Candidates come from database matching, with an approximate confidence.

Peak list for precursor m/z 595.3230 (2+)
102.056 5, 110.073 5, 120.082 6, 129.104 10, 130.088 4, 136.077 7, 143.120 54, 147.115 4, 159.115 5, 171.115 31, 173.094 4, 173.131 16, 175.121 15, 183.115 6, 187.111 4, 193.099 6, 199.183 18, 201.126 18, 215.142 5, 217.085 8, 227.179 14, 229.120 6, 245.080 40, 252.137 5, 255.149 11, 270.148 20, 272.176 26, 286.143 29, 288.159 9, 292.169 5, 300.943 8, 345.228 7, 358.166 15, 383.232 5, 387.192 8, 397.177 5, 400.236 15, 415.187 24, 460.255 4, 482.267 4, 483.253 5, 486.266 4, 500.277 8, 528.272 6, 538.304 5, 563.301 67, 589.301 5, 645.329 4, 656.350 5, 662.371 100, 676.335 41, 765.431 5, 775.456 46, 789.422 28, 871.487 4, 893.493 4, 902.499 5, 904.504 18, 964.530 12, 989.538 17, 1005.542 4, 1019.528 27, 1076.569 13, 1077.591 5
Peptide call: GLDEIVYQPR, very high
PTMs: none | Chemical formula: C53H84N14O17 | Theoretical neutral mass: 1188.6139 Da | Mass error: +14.7 ppm | Intensity explained: 62% | Cleavages seen: 8 of 9 | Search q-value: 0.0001 | Source protein: Replication restart protein PriA (priA, A0A9Q3SYB9) | Protein positions: 136-145 | Residues whose order the peaks leave open: G1-L2
Assignments:
immonium E 102.056
immonium Y 136.077
a2 143.120
b2 171.115
y1 175.121
internal-DE-CO 217.085
internal-LD 229.120
internal-DE 245.080
y2-NH3 255.149
y2 272.176
b3 286.143
internal-LDE 358.166
a4 387.192
b4-H2O 397.177
y3 400.236
b4 415.187
a5 500.277
b5 528.272
y4 563.301
y5 662.371
y6 775.456
y7 904.504
y8 1019.528
Apparently also in the isolation window: ISSLLSEDVAR (2+), giving b2 201.126, b3 288.159, y3 345.228, y4 460.255, y5 589.301, y6 676.335, y7 789.422, y9 989.538, y10 1076.569

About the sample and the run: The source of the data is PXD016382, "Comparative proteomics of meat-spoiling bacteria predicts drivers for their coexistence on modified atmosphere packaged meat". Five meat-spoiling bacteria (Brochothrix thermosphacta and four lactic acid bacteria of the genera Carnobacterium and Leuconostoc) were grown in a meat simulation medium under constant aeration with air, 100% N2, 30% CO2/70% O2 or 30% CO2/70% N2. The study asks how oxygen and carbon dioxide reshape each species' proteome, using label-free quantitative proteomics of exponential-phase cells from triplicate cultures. Sample conditions: material: bacterial cells; medium: meat simulation medium; time: exponential growth phase. The peptides result from digestion with trypsin. Fragmentation by HCD; spectra measured on Q Exactive HF-X.